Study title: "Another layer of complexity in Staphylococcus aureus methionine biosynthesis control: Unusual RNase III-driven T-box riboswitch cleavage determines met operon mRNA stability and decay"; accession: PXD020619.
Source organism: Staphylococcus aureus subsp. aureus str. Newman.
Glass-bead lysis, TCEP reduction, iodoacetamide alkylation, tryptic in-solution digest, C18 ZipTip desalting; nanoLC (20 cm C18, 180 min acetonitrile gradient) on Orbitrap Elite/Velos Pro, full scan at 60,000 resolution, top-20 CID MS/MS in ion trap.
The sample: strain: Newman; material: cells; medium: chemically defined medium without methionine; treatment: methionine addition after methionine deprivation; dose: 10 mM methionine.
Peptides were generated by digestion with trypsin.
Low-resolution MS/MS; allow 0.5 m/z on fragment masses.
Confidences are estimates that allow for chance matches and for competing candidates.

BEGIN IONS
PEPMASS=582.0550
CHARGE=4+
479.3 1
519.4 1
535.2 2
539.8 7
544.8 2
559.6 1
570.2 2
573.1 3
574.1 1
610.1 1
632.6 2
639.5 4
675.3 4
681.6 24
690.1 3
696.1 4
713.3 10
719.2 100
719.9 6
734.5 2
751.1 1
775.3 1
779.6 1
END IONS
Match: GIIFKDTDSALQENEELFKK
Match probability: 90%
Formula: C104H165N25O35
Monoisotopic mass: 2324.1900 Da
Precursor mass error: +0.4 ppm
Share of listed intensity explained: 74%
Bond coverage: 3 of 19
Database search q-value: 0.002
From protein: Iron-sulfur cluster assembly SufBD family protein SAV0846 (SAV0846, Q99VF9)
Protein positions: 140-159
Neutral mass: 2324.191 Da
Order not fixed by the main ion series: G1-I2, F4-A10, L11-K20
Ions assigned: 639.5 is y10^2+, 681.6 is y17^3+, 713.3 is y18-18^3+ or y18-17^3+, 719.2 is y18^3+